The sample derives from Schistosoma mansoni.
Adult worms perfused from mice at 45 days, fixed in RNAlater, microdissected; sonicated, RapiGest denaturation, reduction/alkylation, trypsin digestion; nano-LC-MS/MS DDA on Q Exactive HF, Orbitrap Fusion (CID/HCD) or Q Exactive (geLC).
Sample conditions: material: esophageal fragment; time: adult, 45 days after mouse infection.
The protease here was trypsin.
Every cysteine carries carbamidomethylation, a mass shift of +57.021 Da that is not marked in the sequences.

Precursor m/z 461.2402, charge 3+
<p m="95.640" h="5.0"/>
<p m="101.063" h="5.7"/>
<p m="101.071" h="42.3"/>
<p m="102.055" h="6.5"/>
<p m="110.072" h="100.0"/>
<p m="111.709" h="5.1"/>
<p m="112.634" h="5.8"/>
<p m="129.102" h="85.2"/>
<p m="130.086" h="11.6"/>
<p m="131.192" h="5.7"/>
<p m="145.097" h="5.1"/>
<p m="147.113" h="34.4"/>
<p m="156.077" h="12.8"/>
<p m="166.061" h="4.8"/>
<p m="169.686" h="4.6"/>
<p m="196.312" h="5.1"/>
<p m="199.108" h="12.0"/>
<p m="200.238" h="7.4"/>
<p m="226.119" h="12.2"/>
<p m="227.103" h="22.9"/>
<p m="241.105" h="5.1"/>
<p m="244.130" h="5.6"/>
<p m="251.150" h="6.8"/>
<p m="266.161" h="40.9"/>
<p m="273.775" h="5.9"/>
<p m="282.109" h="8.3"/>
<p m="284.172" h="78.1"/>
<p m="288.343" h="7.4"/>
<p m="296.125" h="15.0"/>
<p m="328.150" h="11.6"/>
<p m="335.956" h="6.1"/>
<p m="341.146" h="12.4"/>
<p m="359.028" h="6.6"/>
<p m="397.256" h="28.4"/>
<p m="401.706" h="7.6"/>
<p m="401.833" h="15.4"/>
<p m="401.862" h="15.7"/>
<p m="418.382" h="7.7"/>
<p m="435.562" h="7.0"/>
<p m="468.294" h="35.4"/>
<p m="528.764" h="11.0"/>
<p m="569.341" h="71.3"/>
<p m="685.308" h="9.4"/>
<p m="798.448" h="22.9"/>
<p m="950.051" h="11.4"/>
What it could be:
  NDKPETQTAIHK - 0.99
Modified residues: none; Formula: C58H96N18O21; Precursor mass error: -0.7 ppm; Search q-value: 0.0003; Precursor neutral mass: 1380.699 Da
What each peak is:
imm(Q) 101.071
imm(E) 102.055
imm(H) 110.072
y1-H2O 129.102
y1-NH3 130.086
y1 147.113
PE-CO internal 199.108
PE internal 227.103
DK internal 244.130
IH internal 251.150
y2-H2O 266.161
y2 284.172
PET internal 328.150
b3-NH3 341.146
y3 397.256
y4 468.294
y5 569.341
y7 798.448